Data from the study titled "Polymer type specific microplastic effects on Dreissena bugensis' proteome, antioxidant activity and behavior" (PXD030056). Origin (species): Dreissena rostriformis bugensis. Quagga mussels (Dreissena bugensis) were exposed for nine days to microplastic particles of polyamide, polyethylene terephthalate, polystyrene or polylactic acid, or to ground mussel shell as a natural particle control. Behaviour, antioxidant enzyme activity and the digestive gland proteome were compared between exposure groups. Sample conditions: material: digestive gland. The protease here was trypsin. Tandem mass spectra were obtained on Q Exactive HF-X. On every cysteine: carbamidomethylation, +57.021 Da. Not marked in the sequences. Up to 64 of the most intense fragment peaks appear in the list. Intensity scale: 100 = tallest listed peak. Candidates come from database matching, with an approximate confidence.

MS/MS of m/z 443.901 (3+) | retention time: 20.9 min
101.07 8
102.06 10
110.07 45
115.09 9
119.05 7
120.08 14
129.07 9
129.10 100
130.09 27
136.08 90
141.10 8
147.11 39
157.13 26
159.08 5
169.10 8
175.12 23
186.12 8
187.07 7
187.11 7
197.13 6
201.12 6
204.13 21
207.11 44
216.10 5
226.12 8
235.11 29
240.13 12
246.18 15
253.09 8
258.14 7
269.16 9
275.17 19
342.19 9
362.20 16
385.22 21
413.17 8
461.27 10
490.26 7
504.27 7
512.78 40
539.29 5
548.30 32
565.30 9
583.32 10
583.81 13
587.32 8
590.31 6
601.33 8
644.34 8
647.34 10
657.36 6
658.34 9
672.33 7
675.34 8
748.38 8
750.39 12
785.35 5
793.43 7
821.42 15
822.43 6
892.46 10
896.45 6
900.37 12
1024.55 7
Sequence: YAAPNRPVGEAGK (confidence 0.99)
PTMs: none
Chemical formula: C58H92N18O18
Theoretical neutral mass: 1328.6837 Da
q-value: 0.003
Peptide ends: one end was not made by the enzyme
Residues whose order the peaks leave open: P4-R6, P7-E10
Fragment assignments: y1 (147.11); y2 (204.13); y3 (275.17); y7 (657.36); y10 (1024.55); y10++ (512.78); y10+++ (342.19); y11++ (548.30); y12++ (583.81); b2 (235.11); y1-H2O (129.10); y1-NH3 (130.09); y2-H2O (186.12); y2-NH3 (187.11); y3-NH3 (258.14); y10-NH3++ (504.27); y11-H2O++ (539.29); a2 (207.11); internal-AAP (240.13); immonium E (102.06); immonium Y (136.08)